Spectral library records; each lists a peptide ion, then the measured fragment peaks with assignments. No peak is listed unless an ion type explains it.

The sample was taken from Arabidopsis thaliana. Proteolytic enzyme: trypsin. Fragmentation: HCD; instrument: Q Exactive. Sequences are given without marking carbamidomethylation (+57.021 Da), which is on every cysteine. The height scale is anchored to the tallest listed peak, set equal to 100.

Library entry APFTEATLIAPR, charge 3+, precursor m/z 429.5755
120.081 [11] imm. F
141.103 [33] a(2)
157.134 [68] internal IA-CO
158.093 [5] y(1)-NH3
169.098 [11] b(2)
175.119 [37] y(1)
185.129 [92] internal IA
199.181 [18] internal LI-CO
217.134 [15] internal PF-CO
227.176 [8] internal LI
231.098 [4] internal TE
245.129 [12] internal PF
249.125 [3] internal FT
255.146 [40] y(2)-NH3
272.173 [46] y(2)
284.125 [4] internal TEA-H2O
298.213 [14] internal LIA
302.134 [6] internal TEA
316.165 [5] b(3)
326.182 [9] y(3)-NH3
328.166 [15] internal PFT-H2O
343.209 [74] y(3)
346.176 [12] internal PFT
399.202 [6] b(4)-H2O
417.215 [5] b(4)
456.294 [100] y(4)
475.219 [12] internal PFTE
518.265 [5] a(5)
528.247 [11] b(5)-H2O
546.258 [15] b(5)
569.379 [20] y(5)
589.298 [4] a(6)
599.284 [3] b(6)-H2O
617.295 [4] b(6)
670.425 [4] y(6)
700.333 [11] b(7)-H2O
Confidence: 99%

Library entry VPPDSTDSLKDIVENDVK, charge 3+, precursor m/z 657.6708
129.102 [100] y(1)-H2O
130.087 [20] y(1)-NH3
147.113 [53] y(1)
169.134 [69] a(2)
197.129 [35] b(2)
201.124 [22] internal SL
213.087 [11] internal PD
229.121 [13] internal DI
229.155 [78] y(2)-NH3
246.182 [54] y(2)
475.251 [15] y(4)
516.194 [15] internal PDSTD
604.296 [25] y(5)
613.247 [14] internal PPDSTD
624.647 [49] y(17) 3+
703.365 [29] y(6)
781.903 [16] y(14) 2+
879.437 [10] y(16)-NH3 2+
887.942 [85] y(16) 2+
931.477 [43] y(8)
936.465 [9] y(17) 2+
936.974 [14] y(17) 2+ isotope
1041.561 [12] y(9)-H2O
Confidence: 99%

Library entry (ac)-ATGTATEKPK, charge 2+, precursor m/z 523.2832
114.055 [13] b(1)
129.103 [65] y(1)-H2O
130.087 [8] y(1)-NH3
131.082 [10] internal TG-CO
141.066 [10] internal TG-H2O
145.098 [8] internal TA-CO
147.113 [20] y(1)
159.077 [24] internal TG
173.093 [11] internal TA
197.093 [33] b(2)-H2O
215.103 [26] b(2)
226.156 [22] y(2)-H2O
240.135 [23] internal EK-H2O
242.114 [15] internal TGT-H2O
244.166 [87] y(2)
254.114 [59] b(3)-H2O
258.146 [12] internal EK
260.124 [15] internal TGT
272.125 [20] b(3)
337.199 [7] y(6) 2+
355.162 [35] b(4)-H2O
359.195 [11] internal TEK
372.261 [34] y(3)
373.173 [13] b(4)
378.717 [31] y(7)-H2O 2+
387.722 [14] y(7) 2+
407.228 [26] y(8)-H2O 2+
416.233 [23] y(8) 2+
426.199 [17] b(5)-H2O
430.232 [7] internal ATEK
457.752 [45] y(9)-H2O 2+
466.757 [35] y(9) 2+
501.305 [21] y(4)
514.277 [32] precursor-H2O 2+
527.243 [7] b(6)-H2O
602.353 [83] y(5)
655.381 [10] y(6)-H2O
673.390 [100] y(6)
774.438 [49] y(7)
813.450 [17] y(8)-H2O
831.460 [66] y(8)
932.510 [15] y(9)
Confidence: 99%